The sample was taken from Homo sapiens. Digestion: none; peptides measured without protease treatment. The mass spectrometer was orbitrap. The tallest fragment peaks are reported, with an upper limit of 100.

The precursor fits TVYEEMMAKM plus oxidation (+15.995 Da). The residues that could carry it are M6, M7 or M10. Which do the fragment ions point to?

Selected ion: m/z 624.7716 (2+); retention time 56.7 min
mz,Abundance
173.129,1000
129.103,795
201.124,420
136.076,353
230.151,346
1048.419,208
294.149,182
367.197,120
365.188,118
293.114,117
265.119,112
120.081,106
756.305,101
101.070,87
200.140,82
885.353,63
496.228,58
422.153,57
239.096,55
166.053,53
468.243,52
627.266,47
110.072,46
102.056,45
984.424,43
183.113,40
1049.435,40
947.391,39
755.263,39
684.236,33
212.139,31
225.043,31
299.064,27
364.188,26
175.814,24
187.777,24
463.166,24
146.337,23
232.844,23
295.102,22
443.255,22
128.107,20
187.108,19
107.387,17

M10 is the site: TVYEEMMAKM[Oxidation]. The ions y1 at 166.053, y2 at 294.149 and y3 at 365.188 fit M10 and not M7. The evidence from y2 at 294.149, y3 at 365.188 and y4 at 496.228 fits M10 and not M6.

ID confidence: 99%
Marked peaks: 166.053 y1 +M[Oxidation], 294.149 y2 +K, 365.188 y3 +A, 496.228 y4 +M, 627.266 y5 +M, 756.305 y6 +E, 885.353 y7 +E, 1048.419 y8 +Y, 201.124 b2 +TV, 364.188 b3 +Y, 230.151 y2-CH4SO, 984.424 y8-CH4SO, 183.113 b2-H2O, 173.129 a2, 200.140 internal AK, 265.119 internal YE-CO, 293.114 internal YE, 463.166 internal EMMA, 102.056 imm(E), 136.076 imm(Y)